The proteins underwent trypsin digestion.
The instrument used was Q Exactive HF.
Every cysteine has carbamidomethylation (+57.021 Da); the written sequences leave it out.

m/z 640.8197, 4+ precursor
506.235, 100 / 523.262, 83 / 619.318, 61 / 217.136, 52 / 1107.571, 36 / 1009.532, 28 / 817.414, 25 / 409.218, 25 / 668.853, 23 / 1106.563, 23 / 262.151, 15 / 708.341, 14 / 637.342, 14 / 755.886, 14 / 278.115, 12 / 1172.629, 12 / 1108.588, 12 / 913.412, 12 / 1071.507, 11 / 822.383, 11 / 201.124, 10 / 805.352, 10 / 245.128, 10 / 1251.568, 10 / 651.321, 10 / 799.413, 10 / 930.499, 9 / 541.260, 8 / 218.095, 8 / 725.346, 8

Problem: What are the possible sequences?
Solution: RFSDLPTILEHNSIDNGQNFSR [high, 99%]

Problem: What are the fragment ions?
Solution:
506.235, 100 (b4) / 523.262, 83 (y4) / 619.318, 61 (b5) / 217.136, 52 (none) / 1107.571, 36 (none) / 1009.532, 28 (none) / 817.414, 25 (b7) / 409.218, 25 (y3) / 668.853, 23 (none) / 1106.563, 23 (none) / 262.151, 15 (y2) / 708.341, 14 (y6) / 637.342, 14 (none) / 755.886, 14 (b13^2) / 278.115, 12 (none) / 1172.629, 12 (b10) / 1108.588, 12 (none) / 913.412, 12 (none) / 1071.507, 11 (none) / 822.383, 11 (y7) / 201.124, 10 (SI internal) / 805.352, 10 (y7-NH3) / 245.128, 10 (none) / 1251.568, 10 (y11) / 651.321, 10 (y5) / 799.413, 10 (b7-H2O) / 930.499, 9 (b8) / 541.260, 8 (none) / 218.095, 8 (none) / 725.346, 8 (none)

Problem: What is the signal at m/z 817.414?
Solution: m/z: 817.414 | Ion: b7 | Description: the first 7 residues (RFSDLPT), charge 1+

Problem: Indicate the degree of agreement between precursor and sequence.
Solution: The mass error is +1.2 ppm, as the calculated m/z is 640.8189.

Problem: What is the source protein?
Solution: Xaa-Pro dipeptidyl-peptidase (pepX, Q8DVS2), residues 642 to 663.

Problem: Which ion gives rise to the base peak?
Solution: m/z 506.235 is labelled b4, which refers to the first 4 residues (RFSD), charge 1+.